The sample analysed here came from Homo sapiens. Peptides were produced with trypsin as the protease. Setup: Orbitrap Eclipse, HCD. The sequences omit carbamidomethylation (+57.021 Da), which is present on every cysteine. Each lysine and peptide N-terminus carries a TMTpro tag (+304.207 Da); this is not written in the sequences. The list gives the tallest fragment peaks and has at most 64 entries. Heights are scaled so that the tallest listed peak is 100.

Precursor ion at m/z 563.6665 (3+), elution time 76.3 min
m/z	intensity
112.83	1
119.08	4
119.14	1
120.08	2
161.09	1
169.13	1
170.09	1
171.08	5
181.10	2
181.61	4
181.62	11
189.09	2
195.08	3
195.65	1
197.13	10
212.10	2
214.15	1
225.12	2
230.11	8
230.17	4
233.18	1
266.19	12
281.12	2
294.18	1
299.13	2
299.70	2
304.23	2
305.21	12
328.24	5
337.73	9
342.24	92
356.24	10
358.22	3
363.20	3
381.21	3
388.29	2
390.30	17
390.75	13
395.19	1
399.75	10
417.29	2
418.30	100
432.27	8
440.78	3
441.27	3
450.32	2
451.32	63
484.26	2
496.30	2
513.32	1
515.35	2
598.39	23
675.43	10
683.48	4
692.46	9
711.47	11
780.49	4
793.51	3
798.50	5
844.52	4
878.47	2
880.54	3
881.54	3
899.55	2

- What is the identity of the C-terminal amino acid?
  Lysine (K).

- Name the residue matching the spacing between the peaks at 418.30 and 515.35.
  The step is 97.05; proline (P) has residue mass 97.05 and matches it.

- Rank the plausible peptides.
  IPT(ph)ISTQLK
Confidence: 0.99
Alternatives: none close

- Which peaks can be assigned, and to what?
  451.32 y1
692.46 y3
793.51 y4
880.54 y5
418.30 b1
515.35 b2
675.43 y3-NH3
598.39 b3-H3PO4
711.47 b4-H3PO4
798.50 b5-H3PO4
878.47 b5-H2O
899.55 b6-H3PO4
390.30 a1
161.09 internal ST-CO
171.08 internal ST-H2O
189.09 internal ST
212.10 internal TQ-H2O
230.11 internal TQ
305.21 tag ion
881.54 y5 M+1